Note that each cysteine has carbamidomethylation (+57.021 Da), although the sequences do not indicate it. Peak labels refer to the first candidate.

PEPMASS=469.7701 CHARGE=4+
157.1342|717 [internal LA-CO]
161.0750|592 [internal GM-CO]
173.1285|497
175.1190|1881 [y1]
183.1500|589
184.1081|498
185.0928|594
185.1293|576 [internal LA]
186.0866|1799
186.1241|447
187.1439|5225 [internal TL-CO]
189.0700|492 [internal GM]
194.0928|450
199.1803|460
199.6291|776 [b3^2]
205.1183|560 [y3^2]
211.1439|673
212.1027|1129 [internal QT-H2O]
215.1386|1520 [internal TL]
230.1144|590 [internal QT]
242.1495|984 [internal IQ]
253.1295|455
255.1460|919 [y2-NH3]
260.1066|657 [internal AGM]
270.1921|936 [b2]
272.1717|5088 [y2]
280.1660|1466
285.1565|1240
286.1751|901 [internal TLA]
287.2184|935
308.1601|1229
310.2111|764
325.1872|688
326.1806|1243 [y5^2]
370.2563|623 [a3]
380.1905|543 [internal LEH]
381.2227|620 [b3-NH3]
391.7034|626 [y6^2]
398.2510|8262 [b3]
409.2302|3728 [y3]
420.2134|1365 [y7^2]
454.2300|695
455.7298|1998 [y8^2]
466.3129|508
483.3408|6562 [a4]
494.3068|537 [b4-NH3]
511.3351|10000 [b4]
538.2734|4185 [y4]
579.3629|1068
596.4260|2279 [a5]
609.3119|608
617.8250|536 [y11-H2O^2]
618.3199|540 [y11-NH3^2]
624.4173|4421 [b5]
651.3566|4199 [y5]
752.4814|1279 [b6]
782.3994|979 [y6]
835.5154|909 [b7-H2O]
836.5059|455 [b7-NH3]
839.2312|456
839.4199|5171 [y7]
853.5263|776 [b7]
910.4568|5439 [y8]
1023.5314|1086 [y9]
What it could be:
  RIQILQTLAGMLEHPR (0.99)
Monoisotopic mass: 1875.0513 Da | Intensity explained: 85% | Observed mass: 1875.051 Da | Stretches of unproven order: R1-I2

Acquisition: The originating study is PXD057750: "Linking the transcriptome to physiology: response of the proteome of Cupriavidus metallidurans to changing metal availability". The sample under study is from Cupriavidus metallidurans CH34. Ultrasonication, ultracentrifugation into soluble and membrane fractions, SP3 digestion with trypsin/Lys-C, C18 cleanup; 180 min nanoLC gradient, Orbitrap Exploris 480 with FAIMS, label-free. Recorded for this sample: medium: Tris-buffered mineral salt medium with sodium gluconate. Protease used: trypsin. MS2 spectra: HCD, acquired on Orbitrap Exploris 480.